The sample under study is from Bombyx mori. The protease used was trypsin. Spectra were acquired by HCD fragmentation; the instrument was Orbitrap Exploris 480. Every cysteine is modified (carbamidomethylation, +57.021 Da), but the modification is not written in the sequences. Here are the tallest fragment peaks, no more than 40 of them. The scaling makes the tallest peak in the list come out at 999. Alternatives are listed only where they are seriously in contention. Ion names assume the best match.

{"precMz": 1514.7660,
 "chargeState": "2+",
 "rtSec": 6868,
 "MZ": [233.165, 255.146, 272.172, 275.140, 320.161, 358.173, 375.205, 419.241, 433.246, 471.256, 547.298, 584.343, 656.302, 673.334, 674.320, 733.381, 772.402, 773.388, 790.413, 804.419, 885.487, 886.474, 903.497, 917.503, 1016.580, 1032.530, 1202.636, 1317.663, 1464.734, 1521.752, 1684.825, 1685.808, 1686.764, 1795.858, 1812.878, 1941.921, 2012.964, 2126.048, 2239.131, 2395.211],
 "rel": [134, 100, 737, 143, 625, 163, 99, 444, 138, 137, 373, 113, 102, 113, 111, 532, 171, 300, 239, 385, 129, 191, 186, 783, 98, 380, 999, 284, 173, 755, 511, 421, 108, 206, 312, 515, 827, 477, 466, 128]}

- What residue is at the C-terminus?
  Arginine, symbol R.

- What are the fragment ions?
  {"272.172": "y2 +PR", "419.241": "y3 +F", "733.381": "y5 +WQ", "804.419": "y6 +A", "917.503": "y7 +L", "1032.530": "y8 +D", "1202.636": "y10 +GI", "1317.663": "y11 +D", "1464.734": "y12 +F", "1521.752": "y13 +G", "1684.825": "y14 +Y", "1812.878": "y15 +Q", "1941.921": "y16 +E", "2012.964": "y17 +A", "2126.048": "y18 +L", "2239.131": "y19 +L", "2395.211": "y21 +GV", "320.161": "b3 +TAF", "433.246": "b4 +I", "790.413": "b8", "903.497": "b9 +L", "1016.580": "b10 +L", "255.146": "y2-NH3", "1795.858": "y15-NH3", "673.334": "b7-H2O", "674.320": "b7-NH3", "772.402": "b8-H2O", "773.388": "b8-NH3", "885.487": "b9-H2O", "886.474": "b9-NH3", "358.173": "int. NSGV", "375.205": "int. FIN"}

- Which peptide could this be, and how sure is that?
  TAFINSGVLLAEQYGFDGIDLAWQFPR
Match confidence: 99%

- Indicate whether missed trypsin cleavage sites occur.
  Zero missed sites.

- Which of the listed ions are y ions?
  y2, y3, y5, y6, y7, y8, y10, y11, y12, y13, y14, y15, y16, y17, y18, y19 and y21.

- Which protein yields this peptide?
  Chitinase-like protein EN03 (EN03, Q9GV28), residues 129 to 155; it is shared, with other genes numbering 2.

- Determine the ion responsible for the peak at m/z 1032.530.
  The signal at m/z 1032.530 is annotated y8: the last 8 residues (DLAWQFPR), charge 1+.